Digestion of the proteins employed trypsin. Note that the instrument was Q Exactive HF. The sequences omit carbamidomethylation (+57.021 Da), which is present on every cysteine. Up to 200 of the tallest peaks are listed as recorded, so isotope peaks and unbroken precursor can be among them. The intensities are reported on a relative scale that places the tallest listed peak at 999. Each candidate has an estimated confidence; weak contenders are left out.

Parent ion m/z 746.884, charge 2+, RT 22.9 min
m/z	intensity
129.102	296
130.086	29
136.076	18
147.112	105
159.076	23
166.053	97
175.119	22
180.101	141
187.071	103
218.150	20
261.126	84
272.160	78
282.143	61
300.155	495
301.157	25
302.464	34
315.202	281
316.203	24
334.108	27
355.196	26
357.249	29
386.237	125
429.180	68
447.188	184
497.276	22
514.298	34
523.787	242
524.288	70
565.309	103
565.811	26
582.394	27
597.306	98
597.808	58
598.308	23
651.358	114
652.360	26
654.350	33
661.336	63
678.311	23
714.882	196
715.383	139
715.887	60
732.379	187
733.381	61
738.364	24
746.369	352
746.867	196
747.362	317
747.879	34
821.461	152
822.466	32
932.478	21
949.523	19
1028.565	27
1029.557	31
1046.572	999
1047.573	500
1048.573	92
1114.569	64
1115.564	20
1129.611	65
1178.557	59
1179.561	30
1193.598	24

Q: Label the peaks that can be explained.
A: y(1) +K at 147.112, y(2) +A at 218.150, y(3) +P at 315.202, y(4) +A at 386.237, y(5) +Q at 514.298, y(6) +H at 651.358, y(8) +GL at 821.461, y(9) +Q at 949.523, y(10) +P at 1046.572, y(10)++ at 523.787, y(11) +M[+15.9949] at 1193.598, y(11)++ at 597.306, b(2) +GE at 187.071, b(3) +I at 300.155, b(4) +M[+15.9949] at 447.188, b(11) at 1178.557, y(1)-H2O at 129.102, y(1)-NH3 at 130.086, y(5)-NH3 at 497.276, y(10)-NH3 at 1029.557, y(11)-CH4SO at 1129.611, y(11)-CH4SO++ at 565.309, b(3)-H2O at 282.143, b(4)-H2O at 429.180, a(2) at 159.076, a(3) at 272.160, precursor-CH4SO++ at 714.882, precursor-NH3++ at 738.364, internal IM[+15.9949] at 261.126, internal PQGLHQ at 661.336, b(3) isotope at 301.157, y(3) isotope at 316.203, y(10)++ isotope at 524.288, y(11)-CH4SO++ isotope at 565.811, y(11)++ isotope at 597.808, y(11)++ 2nd isotope at 598.308, y(6) isotope at 652.360, precursor-CH4SO++ isotope at 715.383, precursor-CH4SO++ 2nd isotope at 715.887, y(8) isotope at 822.466, y(10) isotope at 1047.573, y(10) 2nd isotope at 1048.573, b(11) isotope at 1179.561

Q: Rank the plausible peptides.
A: GEIM[+15.9949]PQGLHQAPAK [99%]

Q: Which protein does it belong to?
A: 60S ribosomal protein L13 (100116342, K7IV97), residues 150 to 163.